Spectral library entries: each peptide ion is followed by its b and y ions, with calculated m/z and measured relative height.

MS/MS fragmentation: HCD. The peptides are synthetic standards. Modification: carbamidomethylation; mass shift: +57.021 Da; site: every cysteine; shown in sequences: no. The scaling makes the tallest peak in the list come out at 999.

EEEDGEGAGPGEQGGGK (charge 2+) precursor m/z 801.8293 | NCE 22
-----
• 147.11 30 <y1>
• 204.13 50 <y2>
• 259.09 80 <b2>
• 261.16 60 <y3>
• 318.18 200 <y4>
• 388.14 70 <b3>
• 446.24 160 <y5>
• 503.16 80 <b4>
• 550.75 40 <y13++>
• 560.18 40 <b5>
• 575.28 30 <y6>
• 608.27 60 <y14++>
• 672.79 230 <y15++>
• 689.23 230 <b6>
• 729.35 430 <y8>
• 746.25 40 <b7>
• 786.37 999 <y9>
• 817.28 340 <b8>
• 857.41 170 <y10>
• 874.31 120 <b9>
• 914.43 719 <y11>
• 1043.48 70 <y12>
• 1100.50 160 <y13>
• 1157.42 50 <b12>
• 1215.52 140 <y14>
• 1285.48 70 <b13>
• 1344.57 50 <y15>
-----

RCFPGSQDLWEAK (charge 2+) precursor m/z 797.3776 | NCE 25
-----
• 147.11 340 <y1>
• 218.15 999 <y2>
• 347.19 320 <y3>
• 464.21 270 <b3>
• 474.70 140 <b8++>
• 517.25 50 <y9++>
• 531.25 140 <b9++>
• 533.27 310 <y4>
• 618.28 60 <b5>
• 624.28 310 <b10++>
• 646.36 609 <y5>
• 688.81 340 <b11++>
• 705.31 50 <b6>
• 724.32 280 <b12++>
• 761.38 80 <y6>
• 833.37 100 <b7>
• 948.40 969 <b8>
• 1033.49 60 <y9>
• 1061.48 729 <b9>
• 1130.55 170 <y10>
• 1247.56 519 <b10>
• 1277.62 60 <y11>
• 1376.61 979 <b11>
• 1437.65 80 <y12>
• 1447.64 490 <b12>
-----

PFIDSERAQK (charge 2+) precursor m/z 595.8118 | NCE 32
-----
• 147.11 90 <y1>
• 245.13 959 <b2>
• 275.17 20 <y2>
• 346.21 20 <y3>
• 358.21 90 <b3>
• 359.70 20 <y6++>
• 417.21 10 <y7++>
• 473.24 120 <b4>
• 473.75 120 <y8++>
• 502.31 70 <y4>
• 522.76 60 <b9++>
• 547.29 230 <y9++>
• 560.27 10 <b5>
• 631.35 50 <y5>
• 718.38 390 <y6>
• 833.41 739 <y7>
• 845.42 20 <b7>
• 916.45 30 <b8>
• 946.50 999 <y8>
• 1044.51 70 <b9>
• 1093.56 420 <y9>
-----

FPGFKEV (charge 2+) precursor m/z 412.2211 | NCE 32
-----
• 118.09 110 <y1>
• 245.13 60 <b2>
• 247.13 10 <y2>
• 302.15 190 <b3>
• 338.69 999 <y6++>
• 375.22 200 <y3>
• 449.22 20 <b4>
• 522.29 70 <y4>
• 579.31 320 <y5>
• 676.37 270 <y6>
• 706.36 10 <b6>
-----